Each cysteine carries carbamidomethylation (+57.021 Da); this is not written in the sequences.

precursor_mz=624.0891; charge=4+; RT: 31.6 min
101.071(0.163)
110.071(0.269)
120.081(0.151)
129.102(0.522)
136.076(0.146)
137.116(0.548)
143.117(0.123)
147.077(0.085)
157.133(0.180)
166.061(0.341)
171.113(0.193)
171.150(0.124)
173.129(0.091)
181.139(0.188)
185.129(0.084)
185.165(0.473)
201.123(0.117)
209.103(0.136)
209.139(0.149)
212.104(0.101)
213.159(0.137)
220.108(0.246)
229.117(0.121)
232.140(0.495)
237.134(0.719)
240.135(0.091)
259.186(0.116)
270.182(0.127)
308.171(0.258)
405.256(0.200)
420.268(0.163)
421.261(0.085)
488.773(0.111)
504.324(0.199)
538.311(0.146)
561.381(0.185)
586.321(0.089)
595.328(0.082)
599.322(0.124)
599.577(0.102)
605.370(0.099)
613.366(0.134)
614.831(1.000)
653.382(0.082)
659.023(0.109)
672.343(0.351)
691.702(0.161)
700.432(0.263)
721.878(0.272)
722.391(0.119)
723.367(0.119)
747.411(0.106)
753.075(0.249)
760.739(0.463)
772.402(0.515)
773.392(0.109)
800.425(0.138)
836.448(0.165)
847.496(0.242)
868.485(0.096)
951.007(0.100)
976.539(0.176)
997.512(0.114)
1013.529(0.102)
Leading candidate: VHAITATQKTVDGPSGKLWRDGR
Assignment confidence: very strong
Elemental formula: C108H177N35O33
Calculated mass: 2492.3248 Da
Mass error: +1.0 ppm
Explained intensity: 40%
Protein's organism: Homo sapiens
Measured neutral mass: 2492.327 Da
Peak annotations: 101.071 -> imm. Q | 110.071 -> imm. H | 209.139 -> a2 | 232.140 -> y2 | 237.134 -> b2 | 308.171 -> b3 | 421.261 -> b4 | 586.321 -> y10²⁺ | 599.322 -> y22⁴⁺ | 599.577 -> y22⁴⁺ 13C | 614.831 -> y11²⁺ | 672.343 -> y12²⁺ | 691.702 -> y19³⁺ | 721.878 -> y13²⁺ | 753.075 -> y21³⁺ | 772.402 -> y14²⁺ | 836.448 -> y15²⁺ | 951.007 -> y17²⁺

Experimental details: Species: Homo sapiens. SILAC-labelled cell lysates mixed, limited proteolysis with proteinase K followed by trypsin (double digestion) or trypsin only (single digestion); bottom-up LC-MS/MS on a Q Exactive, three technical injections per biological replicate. Sample details: strain: MCF-7; material: cell lysate; method: SILAC, Q Exactive; silac pair: MCF-7 vs MCF-7 control. Method used for fragmentation: HCD.